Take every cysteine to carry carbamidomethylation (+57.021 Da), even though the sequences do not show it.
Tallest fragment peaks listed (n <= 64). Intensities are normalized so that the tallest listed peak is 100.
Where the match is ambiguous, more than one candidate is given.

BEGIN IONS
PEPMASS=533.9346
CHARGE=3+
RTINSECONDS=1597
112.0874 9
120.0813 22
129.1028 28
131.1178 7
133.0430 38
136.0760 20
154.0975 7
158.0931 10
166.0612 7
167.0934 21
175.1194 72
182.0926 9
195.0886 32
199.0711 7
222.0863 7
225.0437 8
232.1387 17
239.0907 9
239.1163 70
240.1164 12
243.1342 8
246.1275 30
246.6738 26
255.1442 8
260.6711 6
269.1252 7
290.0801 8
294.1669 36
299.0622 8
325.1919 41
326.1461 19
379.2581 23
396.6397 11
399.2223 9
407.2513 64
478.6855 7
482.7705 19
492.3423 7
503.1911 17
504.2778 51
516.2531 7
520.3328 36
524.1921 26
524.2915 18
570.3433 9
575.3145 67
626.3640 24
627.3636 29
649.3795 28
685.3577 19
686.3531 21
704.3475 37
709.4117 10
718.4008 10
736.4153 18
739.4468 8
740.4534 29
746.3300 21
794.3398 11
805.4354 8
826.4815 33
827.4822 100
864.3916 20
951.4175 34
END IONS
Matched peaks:
112.09 imm. R-NH3
133.04 imm. C(cam)
158.09 y1-NH3
175.12 y1
260.67 b4 2+
294.17 b2
325.19 b5 2+
379.26 a3
407.25 b3
492.34 a4
504.28 y4
520.33 b4
575.31 y5
649.38 b5
686.35 y6-H2O
704.35 y6
718.40 b6-H2O
736.42 b6
864.39 y7
951.42 y8
Proposed sequence: RHIIESCEASLER [near certain]
Monoisotopic mass: 1598.7835 Da
Precursor error: -0.9 ppm
Bond coverage: 9 of 12
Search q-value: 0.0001
Precursor neutral mass: 1598.782 Da
Stretches of unproven order: R1-H2, S10-E12

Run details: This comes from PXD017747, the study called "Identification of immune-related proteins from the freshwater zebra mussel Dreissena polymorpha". Biological source: Dreissena polymorpha. Proteolysis was carried out with trypsin. The spectra were recorded on Q Exactive HF.